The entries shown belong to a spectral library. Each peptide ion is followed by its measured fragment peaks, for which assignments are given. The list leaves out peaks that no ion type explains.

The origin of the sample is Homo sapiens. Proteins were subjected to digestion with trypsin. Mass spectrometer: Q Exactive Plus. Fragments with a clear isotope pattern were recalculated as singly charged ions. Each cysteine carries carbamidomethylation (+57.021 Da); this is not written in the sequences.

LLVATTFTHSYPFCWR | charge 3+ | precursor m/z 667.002
110.072;1.40 (immonium H)
120.081;2.23 (immonium F)
136.076;2.51 (immonium Y)
143.118;2.92 (int VA-CO)
171.113;2.36 (int VA)
175.119;4.46 (y1)
185.165;3.43 (int LV-CO)
199.181;48.07 (a2)
213.161;2.61 (int LV)
227.176;35.47 (b2)
326.243;4.21 (b3)
576.753;3.81 (y8^2)
751.335;4.96 (y11^2)
765.349;22.91 (y5)
828.380;5.11 (y13-H2O^2)
928.416;8.88 (y6)
943.448;3.59 (y15^2)
1015.443;14.12 (y7)
1152.510;5.76 (y8)
1253.551;13.29 (y9)
1400.616;6.18 (y10)
1602.715;26.71 (y12)
1673.752;60.94 (y13)
1754.813;11.74 (y14-H2O)
1772.819;100.00 (y14)
ID confidence: firm, 99%

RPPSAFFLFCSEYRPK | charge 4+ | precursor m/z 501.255
120.081;100.00 (immonium F)
129.102;3.50 (y1-H2O)
233.166;17.54 (int FL-CO)
254.161;2.49 (b2)
261.161;3.82 (int FL)
295.141;1.66 (int FF)
308.107;3.96 (int FC)
402.214;1.64 (b7^2)
420.232;3.08 (b4-H2O)
438.244;2.17 (b4)
470.223;6.11 (y7^2)
481.287;11.63 (a5)
509.282;33.57 (b5)
563.324;2.30 (y4)
656.351;23.99 (b6)
747.359;2.29 (y11^2)
761.398;1.80 (y6-H2O)
775.429;2.05 (a7)
779.401;17.14 (y6)
803.415;7.20 (b7)
939.435;15.65 (y7)
1086.503;40.26 (y8)
1199.588;28.08 (y9)
1346.654;21.37 (y10)
ID confidence: firm, 99%

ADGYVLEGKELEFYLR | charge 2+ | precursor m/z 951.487
136.075;2.19 (immonium Y)
175.119;2.35 (y1)
244.093;1.44 (b3)
320.162;1.09 (int GYV)
379.161;4.32 (a4)
407.156;5.06 (b4)
435.191;1.03 (int DGYV)
451.268;1.02 (y3)
478.229;2.42 (a5)
506.225;3.58 (b5)
598.335;2.06 (y4)
727.378;1.82 (y5)
840.459;2.03 (y6)
942.486;1.73 (precursor-H2O^2)
969.501;3.80 (y7)
1097.594;2.11 (y8)
1154.620;13.78 (y9)
1283.663;11.69 (y10)
1396.746;17.32 (y11)
1495.803;2.79 (y12)
1715.899;9.81 (y14)
1830.930;1.11 (y15)
1901.964;100.00 (precursor)
ID confidence: firm, 99%